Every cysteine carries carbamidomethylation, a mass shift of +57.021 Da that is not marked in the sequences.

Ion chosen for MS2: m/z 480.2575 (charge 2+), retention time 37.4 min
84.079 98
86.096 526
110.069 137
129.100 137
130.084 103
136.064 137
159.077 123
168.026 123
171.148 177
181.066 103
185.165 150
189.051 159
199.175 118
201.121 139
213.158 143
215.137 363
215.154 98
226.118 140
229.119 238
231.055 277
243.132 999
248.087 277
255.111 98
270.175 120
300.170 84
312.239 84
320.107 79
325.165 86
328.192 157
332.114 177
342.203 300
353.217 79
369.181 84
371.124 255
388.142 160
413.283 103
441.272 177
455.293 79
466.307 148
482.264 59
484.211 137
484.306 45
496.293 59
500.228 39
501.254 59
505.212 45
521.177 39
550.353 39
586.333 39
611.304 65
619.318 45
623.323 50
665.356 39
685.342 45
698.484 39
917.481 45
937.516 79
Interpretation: LEVVLGTND
Confidence: 0.99
Other candidates: none
Modifications: none | Calculated monoisotopic mass: 958.4971 Da | Precursor mass error: +3.5 ppm | Bond coverage: 4 of 8 | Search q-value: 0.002 | Species: Helicobacter pylori | Measured neutral mass: 958.500 Da | Order taken from the database: L1-E2, L5-T7, N8-D9
Peak identities: [(248.087, "y2"), (243.132, "b2"), (342.203, "b3"), (441.272, "b4"), (231.055, "y2-17"), (332.114, "y3-17"), (388.142, "y4-18"), (215.137, "a2"), (159.077, "int GT"), (185.165, "int VL-28"), (201.121, "int EV-28"), (213.158, "int VL"), (229.119, "int EV"), (328.192, "int EVV"), (86.096, "immonium L/I")]

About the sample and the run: Experimental condition: organism: Helicobacter pylori. Digestion protease: trypsin.